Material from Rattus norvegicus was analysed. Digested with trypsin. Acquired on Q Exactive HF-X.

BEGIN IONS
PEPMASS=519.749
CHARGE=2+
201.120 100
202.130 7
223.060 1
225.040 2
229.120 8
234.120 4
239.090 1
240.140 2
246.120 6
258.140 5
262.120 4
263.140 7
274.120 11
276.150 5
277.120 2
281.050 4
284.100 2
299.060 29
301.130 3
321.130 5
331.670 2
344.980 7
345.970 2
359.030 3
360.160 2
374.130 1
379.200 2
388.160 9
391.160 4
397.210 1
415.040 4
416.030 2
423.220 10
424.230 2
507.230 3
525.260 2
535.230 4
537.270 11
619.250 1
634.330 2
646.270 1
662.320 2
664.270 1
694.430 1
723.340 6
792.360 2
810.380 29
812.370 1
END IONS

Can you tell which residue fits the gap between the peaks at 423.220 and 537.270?
The separation is 114.050, consistent with asparagine (N) at residue mass 114.043.

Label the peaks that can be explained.
ion	m/z
y2	276.150
y3	423.220
y4	537.270
y5	723.340
y6	810.380
b2	229.120
y2-H2O	258.140
y6-H2O	792.360
a2	201.120
internal NF	262.120
internal SW	274.120
internal FE	277.120
internal WN	301.130
internal SWN	388.160
internal NFE	391.160
internal SWNF	535.230

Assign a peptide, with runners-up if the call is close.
{"DISWNFEK": 0.98}

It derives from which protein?
Glutathione peroxidase 1 (Gpx1, P04041), residues 157 to 164.

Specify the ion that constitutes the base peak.
The ion a2 accounts for m/z 201.120: the first 2 residues (DI), charge 1+, minus CO.